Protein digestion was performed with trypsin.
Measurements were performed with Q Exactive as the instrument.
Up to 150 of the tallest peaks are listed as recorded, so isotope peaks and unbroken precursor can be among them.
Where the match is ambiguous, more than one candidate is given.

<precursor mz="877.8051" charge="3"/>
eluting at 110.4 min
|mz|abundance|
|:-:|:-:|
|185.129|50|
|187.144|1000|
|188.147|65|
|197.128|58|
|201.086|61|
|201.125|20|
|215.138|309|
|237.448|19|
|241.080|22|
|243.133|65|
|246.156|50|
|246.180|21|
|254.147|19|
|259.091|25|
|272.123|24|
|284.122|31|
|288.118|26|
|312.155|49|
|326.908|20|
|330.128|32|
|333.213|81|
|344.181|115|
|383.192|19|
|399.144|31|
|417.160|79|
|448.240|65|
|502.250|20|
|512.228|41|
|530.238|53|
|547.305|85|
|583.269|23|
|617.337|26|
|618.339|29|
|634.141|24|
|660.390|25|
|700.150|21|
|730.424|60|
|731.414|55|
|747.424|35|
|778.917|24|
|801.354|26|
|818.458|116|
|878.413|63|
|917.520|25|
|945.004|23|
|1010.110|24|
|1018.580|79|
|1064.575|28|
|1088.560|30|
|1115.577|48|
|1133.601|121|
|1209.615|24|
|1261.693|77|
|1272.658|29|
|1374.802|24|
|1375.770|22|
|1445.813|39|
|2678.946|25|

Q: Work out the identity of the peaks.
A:
- 246.180: y2
- 333.213: y3
- 448.240: y4
- 547.305: y5
- 660.390: y6
- 747.424: y7
- 818.458: y8
- 917.520: y9
- 1018.580: y10
- 1133.601: y11
- 1261.693: y12
- 1445.813: y14
- 215.138: b2
- 344.181: b3
- 1115.577: y11-H2O
- 778.917: y15-H2O^2
- 197.128: b2-H2O
- 187.144: a2
- 185.129: internal IA
- 201.086: internal AE
- 241.080: internal EE-H2O
- 243.133: internal IE
- 259.091: internal EE
- 272.123: internal AEA
- 288.118: internal SAE
- 330.128: internal AEE
- 417.160: internal SAEE
- 188.147: a2 isotope

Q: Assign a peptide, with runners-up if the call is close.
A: TIEISAEEIAEALKDTVASIVDSVK
Confidence: 99%
Could also be: n/a

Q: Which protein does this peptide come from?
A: Cell shape-determining protein MreB (mreB, A0A0B6ALH1), residues 241 to 265.

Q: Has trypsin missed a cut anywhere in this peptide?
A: Yes, 1: after K14.

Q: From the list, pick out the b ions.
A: b2 and b3.